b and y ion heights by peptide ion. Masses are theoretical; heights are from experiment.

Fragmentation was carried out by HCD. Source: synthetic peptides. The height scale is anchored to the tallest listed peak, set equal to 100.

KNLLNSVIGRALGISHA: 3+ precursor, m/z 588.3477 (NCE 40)
-----
1294.7227:25.6 [y13]
1180.6797:18.4 [y12]
1095.6633:5.4 [b10]
1093.6477:11.6 [y11]
994.5792:33.1 [y10]
881.4952:25.1 [y9]
817.9705:5.9 [y16(2+)]
769.4567:13.4 [b7]
768.9647:13.6 [b15(2+)]
760.9490:11.7 [y15(2+)]
725.4487:11.8 [b14(2+)]
704.4070:15.6 [y14(2+)]
670.3882:6.1 [b6]
668.9066:15.2 [b13(2+)]
668.3726:5.5 [y7]
647.8649:24.3 [y13(2+)]
640.3959:4.2 [b12(2+)]
597.3355:4.1 [y6]
590.8435:14.9 [y12(2+)]
583.3562:4.9 [b5]
548.3353:4.5 [b10(2+)]
547.3275:6.4 [y11(2+)]
484.2514:16.2 [y5]
469.3133:7.5 [b4]
441.2512:3.5 [y9(2+)]
356.2292:19.5 [b3]
314.1459:53.5 [y3]
243.1452:17.9 [b2]
227.1139:100.0 [y2]
-----

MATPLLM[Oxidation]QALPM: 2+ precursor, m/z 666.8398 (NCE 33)
-----
1086.5686:1.6 [b10]
973.4846:5.2 [b9]
902.4474:2.7 [b8]
774.3889:1.4 [b7]
627.3535:5.2 [b6]
514.2694:2.3 [b5]
360.1952:3.0 [y3]
304.1326:5.7 [b3]
247.1111:100.0 [y2]
203.0849:6.2 [b2]
150.0583:4.1 [y1]
-----

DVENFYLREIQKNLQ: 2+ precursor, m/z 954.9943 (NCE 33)
-----
1535.7853:8.7 [b12]
1451.8005:3.6 [y11]
1407.6903:33.6 [b11]
1304.7321:16.6 [y10]
1279.6317:28.6 [b10]
1166.5476:26.4 [b9]
1141.6688:15.4 [y9]
1037.5051:11.2 [b8]
1028.5847:15.5 [y8]
897.4809:6.5 [y14(2+)]
881.9598:28.4 [b14(2+)]
881.4039:2.0 [b7]
872.4836:1.8 [y7]
847.9467:5.9 [y13(2+)]
825.4177:100.0 [b13(2+)]
783.4254:7.0 [y12(2+)]
743.4410:2.0 [y6]
726.4039:4.5 [y11(2+)]
652.8697:2.4 [y10(2+)]
630.3569:11.1 [y5]
605.2566:26.1 [b5]
583.7775:6.4 [b9(2+)]
519.2562:1.6 [b8(2+)]
502.2984:35.9 [y4]
458.1881:23.5 [b4]
374.2034:9.1 [y3]
344.1452:27.6 [b3]
260.1605:27.9 [y2]
215.1026:52.0 [b2]
147.0764:47.3 [y1]
-----